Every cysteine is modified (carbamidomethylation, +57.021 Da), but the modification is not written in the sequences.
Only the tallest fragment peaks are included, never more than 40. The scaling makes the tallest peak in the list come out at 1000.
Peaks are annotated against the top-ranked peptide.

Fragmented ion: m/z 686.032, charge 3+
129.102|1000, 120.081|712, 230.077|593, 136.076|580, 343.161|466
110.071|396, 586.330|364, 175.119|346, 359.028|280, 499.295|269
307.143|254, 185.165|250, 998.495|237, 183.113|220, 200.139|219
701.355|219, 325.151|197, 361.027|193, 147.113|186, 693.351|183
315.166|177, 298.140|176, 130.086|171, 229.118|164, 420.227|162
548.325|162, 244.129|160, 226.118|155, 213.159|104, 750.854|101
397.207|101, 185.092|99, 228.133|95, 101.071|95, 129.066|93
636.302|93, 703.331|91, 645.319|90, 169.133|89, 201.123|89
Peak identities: 147.113: y1 +K; 307.143: y2 +C; 420.227: y3 +L; 548.325: y4 +K; 998.495: y8; 229.118: b2 +LN[+0.9840]; 343.161: b3 +N; 129.102: y1-H2O; 130.086: y1-NH3; 325.151: b3-H2O; 201.123: a2; 315.166: a3; 120.081: imm. F; 136.076: imm. Y
Rank 1: LN[+0.9840]NLVLFDKATYDKLCK 0.60; alternatively LNN[+0.9840]LVLFDKATYDKLCK 0.25
Taxon: Homo sapiens; Precursor neutral mass: 2055.074 Da

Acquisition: Sample organism: Homo sapiens. Proteolysis: trypsin. Fragmentation used: HCD.